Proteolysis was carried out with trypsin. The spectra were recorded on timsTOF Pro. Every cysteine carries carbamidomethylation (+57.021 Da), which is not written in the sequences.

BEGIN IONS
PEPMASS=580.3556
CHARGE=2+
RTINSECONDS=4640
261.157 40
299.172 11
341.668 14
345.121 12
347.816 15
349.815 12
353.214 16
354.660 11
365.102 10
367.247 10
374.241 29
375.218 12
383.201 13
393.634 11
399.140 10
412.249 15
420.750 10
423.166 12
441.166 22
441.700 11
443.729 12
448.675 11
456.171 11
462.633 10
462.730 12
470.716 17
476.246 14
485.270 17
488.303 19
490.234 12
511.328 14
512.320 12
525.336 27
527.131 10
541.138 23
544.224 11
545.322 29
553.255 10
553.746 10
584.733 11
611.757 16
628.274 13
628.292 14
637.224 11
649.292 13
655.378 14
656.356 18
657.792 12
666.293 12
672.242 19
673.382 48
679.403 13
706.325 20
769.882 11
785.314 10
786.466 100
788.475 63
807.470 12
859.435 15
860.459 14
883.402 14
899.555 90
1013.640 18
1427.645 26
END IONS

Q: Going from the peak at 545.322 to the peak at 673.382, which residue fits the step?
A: Here the gap is 128.060, a match for glutamine (Q) with its residue mass of 128.059.

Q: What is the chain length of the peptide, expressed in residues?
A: Residues: 10.

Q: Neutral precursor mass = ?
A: In daltons, 1158.697, from (m/z − 1.00728) × 2.

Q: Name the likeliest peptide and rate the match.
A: FLILQGLVEK
Confidence: high, 99%

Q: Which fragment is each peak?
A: 261.16 b(2), 374.24 b(3), 375.22 y(3), 412.25 internal ILQG, 488.30 y(4), 545.32 y(5), 655.38 b(6)-NH3, 656.36 y(6)-NH3, 673.38 y(6), 786.47 y(7), 899.56 y(8)